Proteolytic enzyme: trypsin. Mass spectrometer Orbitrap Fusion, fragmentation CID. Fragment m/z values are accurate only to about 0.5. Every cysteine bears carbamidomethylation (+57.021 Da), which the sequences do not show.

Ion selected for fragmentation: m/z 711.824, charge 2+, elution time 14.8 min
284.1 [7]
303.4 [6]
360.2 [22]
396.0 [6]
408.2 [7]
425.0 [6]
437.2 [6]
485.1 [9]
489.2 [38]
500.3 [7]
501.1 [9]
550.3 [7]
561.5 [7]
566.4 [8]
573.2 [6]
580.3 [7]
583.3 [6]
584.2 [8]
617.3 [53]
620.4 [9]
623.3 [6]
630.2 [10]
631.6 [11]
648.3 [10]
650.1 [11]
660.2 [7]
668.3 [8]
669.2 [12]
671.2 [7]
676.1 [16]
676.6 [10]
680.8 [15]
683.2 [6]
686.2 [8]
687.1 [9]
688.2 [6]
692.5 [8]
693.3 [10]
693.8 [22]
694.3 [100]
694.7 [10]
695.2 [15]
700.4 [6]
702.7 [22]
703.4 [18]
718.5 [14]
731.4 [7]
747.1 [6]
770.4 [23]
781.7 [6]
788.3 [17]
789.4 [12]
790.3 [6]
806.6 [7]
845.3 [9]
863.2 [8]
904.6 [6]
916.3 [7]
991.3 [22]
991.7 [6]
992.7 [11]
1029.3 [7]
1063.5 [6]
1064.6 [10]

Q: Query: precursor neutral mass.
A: 1421.633 Da. Working: subtract the proton mass 1.00728 from the m/z, then multiply by 2.

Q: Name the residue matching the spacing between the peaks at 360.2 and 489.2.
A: Spacing 129.0 -> glutamate (E), residue mass 129.0.

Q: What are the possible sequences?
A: AASTTSDATGAEGQR - 99%

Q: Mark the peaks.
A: 360.2: y3; 489.2: y4; 617.3: y6; 789.4: y8; 991.3: y10; 1063.5: b12; 700.4: y7-H2O; 501.1: b6-H2O; 788.3: b9-H2O; 845.3: b10-H2O; 702.7: p-H2O++; 790.3: y8 isotope

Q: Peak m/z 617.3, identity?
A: The annotation at m/z 617.3 is y6, which stands for the last 6 residues (GAEGQR), charge 1+.

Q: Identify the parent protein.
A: CNNM transmembrane domain-containing protein (AB1Y20_000579, A0AB34K8Y1), residues 283 to 297.

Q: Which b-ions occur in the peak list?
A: b12.